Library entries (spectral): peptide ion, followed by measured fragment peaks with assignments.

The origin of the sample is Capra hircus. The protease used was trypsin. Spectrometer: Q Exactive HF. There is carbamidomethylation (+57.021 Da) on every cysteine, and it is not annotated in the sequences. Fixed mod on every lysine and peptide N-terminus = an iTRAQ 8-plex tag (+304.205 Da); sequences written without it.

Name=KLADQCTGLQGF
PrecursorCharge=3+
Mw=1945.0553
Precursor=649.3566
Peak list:
    [101.071, 34] (imm Q)
    [110.071, 22]
    [133.043, 11] (imm C(cam))
    [141.091, 8]
    [143.118, 12]
    [145.101, 12]
    [147.109, 16]
    [166.086, 82] (y_1)
    [168.077, 8]
    [177.102, 25]
    [201.182, 24]
    [203.184, 16]
    [205.190, 10]
    [219.192, 20]
    [221.194, 12]
    [223.108, 32] (y_2)
    [305.209, 16] (intact tag)
    [333.156, 19] (y_3-H2O)
    [369.257, 54] (b_1++)
    [411.801, 11]
    [425.798, 41] (b_2++)
    [451.313, 8]
    [461.317, 35] (b_3++)
    [518.328, 13]
    [518.830, 100] (b_4++)
    [527.344, 9]
    [568.862, 11]
    [582.860, 49] (b_5++)
    [617.368, 21]
    [662.875, 23] (b_6++)
    [691.389, 7]
    [696.404, 13]
    [704.390, 13] (b_7-H2O++)
    [713.395, 10] (b_7++)
    [719.898, 8]
    [732.450, 9]
    [732.903, 13] (b_8-H2O++)
    [737.505, 12] (b_1)
    [741.909, 23] (b_8++)
    [1036.656, 10] (b_4)
Posterior probability: 99%